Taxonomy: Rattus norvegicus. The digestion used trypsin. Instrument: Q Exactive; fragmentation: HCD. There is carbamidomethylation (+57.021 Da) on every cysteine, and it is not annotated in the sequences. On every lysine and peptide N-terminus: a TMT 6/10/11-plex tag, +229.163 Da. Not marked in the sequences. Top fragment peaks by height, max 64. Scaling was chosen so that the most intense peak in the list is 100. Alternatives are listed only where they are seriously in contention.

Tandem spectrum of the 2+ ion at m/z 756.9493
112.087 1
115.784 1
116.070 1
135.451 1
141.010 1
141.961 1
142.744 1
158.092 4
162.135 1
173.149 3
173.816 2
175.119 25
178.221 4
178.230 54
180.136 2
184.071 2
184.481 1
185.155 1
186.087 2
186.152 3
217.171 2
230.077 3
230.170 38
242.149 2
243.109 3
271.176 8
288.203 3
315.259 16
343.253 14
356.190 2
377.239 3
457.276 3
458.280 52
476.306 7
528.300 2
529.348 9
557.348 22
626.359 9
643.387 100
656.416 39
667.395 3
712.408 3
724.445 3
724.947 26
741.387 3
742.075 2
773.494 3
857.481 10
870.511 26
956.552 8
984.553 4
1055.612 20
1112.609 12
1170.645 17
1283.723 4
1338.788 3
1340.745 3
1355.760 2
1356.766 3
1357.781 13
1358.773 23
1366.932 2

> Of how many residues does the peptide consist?
The peptide is 12 residues long.

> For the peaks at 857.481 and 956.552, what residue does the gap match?
Measured gap 99.071 versus residue mass 99.068: a match to valine (V).

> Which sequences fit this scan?
IDVVVN[Deamidated]NAGILR
Confidence: 99%

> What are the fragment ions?
m/z 643.387: y6
m/z 458.280: b2
m/z 656.416: b4
m/z 230.170: whole tag
m/z 870.511: b6
m/z 175.119: y1
m/z 557.348: b3
m/z 1170.645: y11
m/z 315.259: a1
m/z 343.253: b1
m/z 1112.609: b9
m/z 857.481: y8
m/z 529.348: y5
m/z 626.359: y6-NH3
m/z 271.176: y2-NH3
m/z 956.552: y9
m/z 158.092: y1-NH3
m/z 984.553: b7
m/z 741.387: y7-NH3
m/z 1338.788: b11
m/z 288.203: y2
m/z 243.109: internal NAG
m/z 230.077: internal N[Deamidated]N
m/z 356.190: internal NAGI
m/z 186.087: internal NA
m/z 242.149: internal AGI
m/z 112.087: immonium R-NH3